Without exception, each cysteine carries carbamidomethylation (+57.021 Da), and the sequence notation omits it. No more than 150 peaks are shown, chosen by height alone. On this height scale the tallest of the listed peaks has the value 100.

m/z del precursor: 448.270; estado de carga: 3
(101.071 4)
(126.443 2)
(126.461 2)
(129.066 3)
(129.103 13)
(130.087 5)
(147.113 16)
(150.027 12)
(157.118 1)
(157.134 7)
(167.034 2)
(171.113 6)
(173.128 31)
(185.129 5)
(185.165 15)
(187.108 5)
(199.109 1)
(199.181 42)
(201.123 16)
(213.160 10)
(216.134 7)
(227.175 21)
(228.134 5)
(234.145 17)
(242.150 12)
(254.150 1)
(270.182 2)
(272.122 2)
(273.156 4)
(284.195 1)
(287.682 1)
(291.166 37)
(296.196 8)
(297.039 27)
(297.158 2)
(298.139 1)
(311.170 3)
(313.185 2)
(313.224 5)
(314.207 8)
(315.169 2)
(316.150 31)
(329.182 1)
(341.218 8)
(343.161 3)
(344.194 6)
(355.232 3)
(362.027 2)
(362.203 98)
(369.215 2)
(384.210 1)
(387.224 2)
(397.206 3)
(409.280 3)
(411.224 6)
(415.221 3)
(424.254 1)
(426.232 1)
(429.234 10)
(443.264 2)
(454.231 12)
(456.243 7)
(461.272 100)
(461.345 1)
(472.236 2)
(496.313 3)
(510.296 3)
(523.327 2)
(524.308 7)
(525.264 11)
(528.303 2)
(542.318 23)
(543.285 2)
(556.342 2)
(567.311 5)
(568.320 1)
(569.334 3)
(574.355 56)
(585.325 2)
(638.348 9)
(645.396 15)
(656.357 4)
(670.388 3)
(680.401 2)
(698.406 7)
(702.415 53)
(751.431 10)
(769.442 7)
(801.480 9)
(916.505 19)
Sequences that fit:
- LLSLDVGALVAGSK, probability 0.99
Formula: C60H107N15O19; Intensity explained: 83%; From protein: Clp R domain-containing protein (SMACR_08097, A0A8S8ZQW4); Residues: 255-268; Protein's organism: Sordaria macrospora; Observed mass: 1341.788 Da
Identified fragments: 147.11 [y1 +K]; 234.15 [y2 +S]; 291.17 [y3 +G]; 362.20 [y4 +A]; 461.27 [y5 +V]; 574.36 [y6 +L]; 287.68 [y6²⁺]; 645.40 [y7 +A]; 702.42 [y8 +G]; 801.48 [y9 +V]; 916.51 [y10 +D]; 227.18 [b2 +LL]; 314.21 [b3 +S]; 542.32 [b5 +LD]; 698.41 [b7 +VG]; 769.44 [b8 +A]; 129.10 [y1-H2O]; 130.09 [y1-NH3]; 216.13 [y2-H2O]; 273.16 [y3-H2O]; 344.19 [y4-H2O]; 443.26 [y5-H2O]; 556.34 [y6-H2O]; 296.20 [b3-H2O]; 409.28 [b4-H2O]; 524.31 [b5-H2O]; 680.40 [b7-H2O]; 751.43 [b8-H2O]; 199.18 [a2]; 101.07 [int(GA-CO)]; 129.07 [int(GA)]; 157.13 [int(AL-CO)]; 171.11 [int(VA)]; 173.13 [int(LS-CO)]; 185.13 [int(AL)]; 185.17 [int(LV-CO)]; 201.12 [int(LS)]; 213.16 [int(LV)]; 228.13 [int(VGA)]; 242.15 [int(GAL)]; 272.12 [int(DVG)]; 284.20 [int(ALV)]; 298.14 [int(SLD-H2O)]; 316.15 [int(SLD)]; 341.22 [int(VGAL)]; 343.16 [int(DVGA)]; 355.23 [int(ALVA)]; 415.22 [int(SLDV)]; 429.23 [int(LSLD)]

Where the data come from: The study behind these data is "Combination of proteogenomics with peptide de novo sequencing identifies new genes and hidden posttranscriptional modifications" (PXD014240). The sample was prepared from Sordaria macrospora. Conditions of this sample: strain: R19027 (wild type); genotype: wild type; genome: PRJNA391581; material: mycelium; time: 7 days; medium: BMM liquid medium; method: trypsin digestion, pH 8. The proteins were cleaved with trypsin.